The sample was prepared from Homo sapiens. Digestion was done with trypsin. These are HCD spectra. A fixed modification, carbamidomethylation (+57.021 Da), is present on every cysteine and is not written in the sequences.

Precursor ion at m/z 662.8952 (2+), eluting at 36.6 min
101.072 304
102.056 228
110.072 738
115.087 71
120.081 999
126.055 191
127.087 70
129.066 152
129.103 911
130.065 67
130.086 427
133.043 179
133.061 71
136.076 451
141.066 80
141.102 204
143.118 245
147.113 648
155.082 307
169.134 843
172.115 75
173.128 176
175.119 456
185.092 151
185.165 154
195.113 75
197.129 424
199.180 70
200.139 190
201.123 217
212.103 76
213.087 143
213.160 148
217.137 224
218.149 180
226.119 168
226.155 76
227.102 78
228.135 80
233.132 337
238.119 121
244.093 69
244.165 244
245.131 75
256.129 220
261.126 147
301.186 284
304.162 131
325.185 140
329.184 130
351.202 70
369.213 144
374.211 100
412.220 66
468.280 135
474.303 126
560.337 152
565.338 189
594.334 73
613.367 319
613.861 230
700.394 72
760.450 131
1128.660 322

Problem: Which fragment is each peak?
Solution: 129.103 -> y1-H2O | 169.134 -> a2 | 147.113 -> y1 | 130.086 -> y1-NH3 | 197.129 -> b2 | 1128.660 -> y11 | 613.367 -> y12²⁺ | 101.072 -> imm Q | 256.129 -> int PGT | 201.123 -> y2-NH3 | 200.139 -> y2-H2O | 565.338 -> b6 | 218.149 -> y2 | 560.337 -> y5 | 369.213 -> int PGTL | 468.280 -> int PGTLV | 760.450 -> y7 | 329.184 -> y3-NH3 | 238.119 -> int PGT-H2O | 351.202 -> b4

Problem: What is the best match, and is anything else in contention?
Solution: VPPGTLVTTLQAK, near certain

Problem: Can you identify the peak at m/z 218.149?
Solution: m/z 218.149 is due to y2, that is, the last 2 residues (AK), charge 1+.

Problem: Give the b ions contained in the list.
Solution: b2, b4 and b6.

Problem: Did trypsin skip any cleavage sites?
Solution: Missed sites: 0.